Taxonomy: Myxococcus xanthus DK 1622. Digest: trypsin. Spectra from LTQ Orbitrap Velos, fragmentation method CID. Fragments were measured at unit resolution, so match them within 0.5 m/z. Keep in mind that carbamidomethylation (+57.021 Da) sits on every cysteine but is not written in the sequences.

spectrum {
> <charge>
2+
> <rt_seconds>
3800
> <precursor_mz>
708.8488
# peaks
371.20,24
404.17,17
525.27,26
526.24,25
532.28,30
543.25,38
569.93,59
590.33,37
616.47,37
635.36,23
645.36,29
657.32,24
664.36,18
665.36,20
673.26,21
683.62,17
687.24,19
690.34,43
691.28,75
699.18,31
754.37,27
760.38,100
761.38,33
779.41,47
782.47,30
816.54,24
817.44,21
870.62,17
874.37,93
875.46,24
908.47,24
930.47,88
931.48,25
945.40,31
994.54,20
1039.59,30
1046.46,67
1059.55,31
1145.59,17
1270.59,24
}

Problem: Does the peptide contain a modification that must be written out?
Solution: The answer is no.

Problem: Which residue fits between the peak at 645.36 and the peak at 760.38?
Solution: A difference of 115.02 is observed; it matches aspartate (D), residue mass 115.03.

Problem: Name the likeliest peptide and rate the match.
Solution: {"EDLEGLDIQEGAK": "high, 99%"}

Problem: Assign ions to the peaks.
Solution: 760.38: y7, 930.47: y9, 761.38: y7 M+1, 1059.55: y10, 532.28: y5, 645.36: y6, 754.37: b7-H2O, 931.48: y9 M+1, 1270.59: b12, 657.32: b6, 635.36: y12-H2O^2+, 404.17: y4

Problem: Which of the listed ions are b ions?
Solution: b6 and b12.

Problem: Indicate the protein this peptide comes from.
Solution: Isoleucine--tRNA ligase (ileS, Q1CZ22), residues 705 to 717.